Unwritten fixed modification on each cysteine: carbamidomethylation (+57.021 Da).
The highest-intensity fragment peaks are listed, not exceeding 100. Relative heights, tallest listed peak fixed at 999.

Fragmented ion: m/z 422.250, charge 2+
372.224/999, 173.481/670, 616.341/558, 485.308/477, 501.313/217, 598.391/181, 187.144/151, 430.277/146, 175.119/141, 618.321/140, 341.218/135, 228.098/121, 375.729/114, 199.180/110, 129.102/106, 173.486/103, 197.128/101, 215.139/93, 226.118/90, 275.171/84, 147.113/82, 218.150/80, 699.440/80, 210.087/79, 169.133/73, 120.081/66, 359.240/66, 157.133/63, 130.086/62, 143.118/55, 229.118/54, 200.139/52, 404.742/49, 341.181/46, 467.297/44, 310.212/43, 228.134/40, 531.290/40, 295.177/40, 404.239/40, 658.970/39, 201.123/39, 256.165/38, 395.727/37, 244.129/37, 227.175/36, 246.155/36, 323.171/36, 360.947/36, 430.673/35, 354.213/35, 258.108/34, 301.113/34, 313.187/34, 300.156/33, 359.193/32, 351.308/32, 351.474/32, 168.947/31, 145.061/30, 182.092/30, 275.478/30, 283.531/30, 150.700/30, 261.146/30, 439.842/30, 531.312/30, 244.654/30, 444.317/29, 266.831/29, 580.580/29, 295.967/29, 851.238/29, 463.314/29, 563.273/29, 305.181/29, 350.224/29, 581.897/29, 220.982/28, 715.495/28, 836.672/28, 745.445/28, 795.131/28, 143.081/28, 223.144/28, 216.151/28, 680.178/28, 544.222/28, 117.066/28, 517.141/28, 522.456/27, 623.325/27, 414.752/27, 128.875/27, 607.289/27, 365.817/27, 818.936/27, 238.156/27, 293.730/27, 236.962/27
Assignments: y1 at 147.11; y2 at 218.15; y3 at 275.17; y4 at 372.22; y5 at 485.31; y6 at 598.39; y7 at 699.44; y7++ at 350.22; b2 at 145.06; b4 at 359.19; y1-H2O at 129.10; y1-NH3 at 130.09; y2-H2O at 200.14; y2-NH3 at 201.12; y4-H2O at 354.21; y7-H2O++ at 341.22; b3-H2O at 228.10; b4-H2O at 341.18; a2 at 117.07; internal PGA at 226.12
Putative peptide: GSTLIPGAK (prob. 0.99)
Molecular formula: C37H66N10O12; Matched intensity: 36%; Cleavages seen: 7 of 8; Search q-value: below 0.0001; Measured neutral mass: 842.485 Da; Stretches of unproven order: G1-S2
Likely also present: GGIDAAIAR, 2+, precursor 422.24. Ions: y1 at 175.12; b3 at 228.13; y2 at 246.16; y3 at 359.24; y4 at 430.28; y5 at 501.31; y6 at 616.34

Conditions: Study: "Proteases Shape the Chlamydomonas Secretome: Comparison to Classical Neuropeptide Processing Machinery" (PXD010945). Sample from Chlamydomonas reinhardtii. Sample details: material: soluble secretome of mating gametes; extract: SDS-PAGE gel slice, tryptic digest. Digestion enzyme: trypsin. Acquisition details: instrument Orbitrap Fusion, fragmentation HCD.